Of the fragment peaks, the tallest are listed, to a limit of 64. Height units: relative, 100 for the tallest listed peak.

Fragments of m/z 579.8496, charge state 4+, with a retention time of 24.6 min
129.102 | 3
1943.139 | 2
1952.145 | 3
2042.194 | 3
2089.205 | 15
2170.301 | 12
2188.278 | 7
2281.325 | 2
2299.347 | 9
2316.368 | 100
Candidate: KVHGSLARAGKVRGQTPKVAKQ (0.60)
Precursor neutral mass: 2315.369 Da
Assigned peaks:
129.102 | 3 [?]
1943.139 | 2 [?]
1952.145 | 3 [y19]
2042.194 | 3 [b20]
2089.205 | 15 [y20]
2170.301 | 12 [b21]
2188.278 | 7 [y21]
2281.325 | 2 [?]
2299.347 | 9 [?]
2316.368 | 100 [parent]

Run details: The sample derives from Bos taurus. The analysis was done without digesting the sample with a protease.